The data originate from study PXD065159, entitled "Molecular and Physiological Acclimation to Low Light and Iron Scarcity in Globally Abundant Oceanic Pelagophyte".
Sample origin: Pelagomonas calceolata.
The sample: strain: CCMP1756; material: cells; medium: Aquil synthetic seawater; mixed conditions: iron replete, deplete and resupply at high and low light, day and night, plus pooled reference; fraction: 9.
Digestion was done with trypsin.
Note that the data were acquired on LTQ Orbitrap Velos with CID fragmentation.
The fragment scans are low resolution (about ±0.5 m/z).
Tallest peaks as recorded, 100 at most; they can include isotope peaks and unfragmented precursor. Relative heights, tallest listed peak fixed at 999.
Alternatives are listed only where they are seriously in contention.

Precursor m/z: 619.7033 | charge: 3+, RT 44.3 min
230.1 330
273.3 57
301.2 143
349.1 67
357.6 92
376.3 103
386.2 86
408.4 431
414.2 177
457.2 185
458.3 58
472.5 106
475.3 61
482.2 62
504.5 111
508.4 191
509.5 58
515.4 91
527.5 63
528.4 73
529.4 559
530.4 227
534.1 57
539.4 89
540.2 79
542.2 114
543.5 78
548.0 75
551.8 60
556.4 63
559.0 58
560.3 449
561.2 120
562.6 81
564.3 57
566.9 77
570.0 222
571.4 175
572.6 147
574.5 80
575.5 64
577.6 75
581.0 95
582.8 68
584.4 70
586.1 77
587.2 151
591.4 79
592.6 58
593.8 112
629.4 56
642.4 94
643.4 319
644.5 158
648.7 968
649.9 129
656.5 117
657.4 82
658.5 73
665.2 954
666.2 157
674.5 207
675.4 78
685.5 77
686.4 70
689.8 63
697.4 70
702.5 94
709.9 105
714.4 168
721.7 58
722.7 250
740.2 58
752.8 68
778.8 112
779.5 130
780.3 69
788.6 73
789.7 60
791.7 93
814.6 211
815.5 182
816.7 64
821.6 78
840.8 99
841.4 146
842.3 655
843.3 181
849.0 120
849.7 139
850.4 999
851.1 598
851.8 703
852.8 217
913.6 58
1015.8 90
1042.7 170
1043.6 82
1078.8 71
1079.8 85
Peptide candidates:
1. (+229.16)-ALDNAQAELAVK(+229.16)R [high, 99%]
Mods: a TMT 6/10/11-plex tag on the N-terminus and a TMT 6/10/11-plex tag on K12 | Elemental formula: C75[13C]8H143N21[15N]2O24 | Calculated monoisotopic mass: 1856.0885 Da | Share of listed intensity explained: 32% | Cleavages seen: 10 of 12 | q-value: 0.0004 | Protein: Uncharacterized protein (PECAL_2P16710, A0A8J2SBL8) | Position in protein: 124-136 | Species: Pelagomonas calceolata | Order not shown by the fragments: A10-K12
Explained peaks:
273.3	a1
301.2	b1
408.4	y5 2+
414.2	b2
457.2	b7 2+
508.4	y7 2+
515.4	y2-NH3
529.4	b3
530.4	b3 M+1
643.4	b4
644.5	b4 M+1
665.2	y10 2+
685.5	y4-NH3
697.4	b5-NH3
702.5	y4
714.4	b5
722.7	y11 2+
842.3	b12 2+
913.6	b7
1015.8	y7
1042.7	b8
1043.6	b8 M+1